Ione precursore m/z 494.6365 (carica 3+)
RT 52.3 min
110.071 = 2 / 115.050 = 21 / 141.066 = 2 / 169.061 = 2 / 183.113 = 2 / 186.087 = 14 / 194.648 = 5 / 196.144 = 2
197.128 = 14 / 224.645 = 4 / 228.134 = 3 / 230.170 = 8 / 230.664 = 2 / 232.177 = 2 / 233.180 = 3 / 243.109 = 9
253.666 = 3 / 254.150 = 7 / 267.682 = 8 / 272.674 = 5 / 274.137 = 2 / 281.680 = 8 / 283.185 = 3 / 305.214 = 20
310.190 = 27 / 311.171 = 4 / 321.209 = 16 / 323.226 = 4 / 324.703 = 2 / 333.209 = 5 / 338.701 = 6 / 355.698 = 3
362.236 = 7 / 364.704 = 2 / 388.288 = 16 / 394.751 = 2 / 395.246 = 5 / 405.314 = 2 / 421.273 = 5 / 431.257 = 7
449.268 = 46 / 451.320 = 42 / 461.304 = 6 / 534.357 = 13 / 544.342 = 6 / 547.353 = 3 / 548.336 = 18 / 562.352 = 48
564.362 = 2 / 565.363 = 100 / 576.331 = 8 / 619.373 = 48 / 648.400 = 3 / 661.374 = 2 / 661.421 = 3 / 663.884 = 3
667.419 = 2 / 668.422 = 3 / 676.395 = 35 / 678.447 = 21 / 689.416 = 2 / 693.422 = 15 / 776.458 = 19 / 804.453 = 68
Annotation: 451.320 y1, 565.363 y2, 283.185 y2²⁺, 678.447 y3, 362.236 b1, 449.268 b2, 562.352 b3, 619.373 b4, 676.395 b5, 804.453 b6, 547.353 y2-H2O, 548.336 y2-NH3, 661.421 y3-NH3, 395.246 y4-NH3²⁺, 431.257 b2-H2O, 544.342 b3-H2O, 421.273 a2, 534.357 a3, 648.400 a5, 776.458 a6, 115.050 int GG, 186.087 int GQ, 228.134 int IN, 243.109 int GGQ, 305.214 whole tag
Putative peptide: [TMTpro]-GSLGGQINK[TMTpro]
ID confidence: 99%
Modifications: a TMTpro tag on the N-terminus and a TMTpro tag on K9
Error: +1.2 ppm
Share of listed intensity explained: 73%
Source protein: DNA-dependent protein kinase catalytic subunit (PRKDC, P78527)
Organism: Homo sapiens
Precursor neutral mass: 1480.888 Da
Peptide ends: one end was not made by the enzyme
Residues whose order the peaks leave open: none

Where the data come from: Species: Homo sapiens. The sample: strain: SK-MEL-28; material: melanoma cells. The protease used was trypsin. Precursors were fragmented using HCD; instrument: Orbitrap Exploris 480.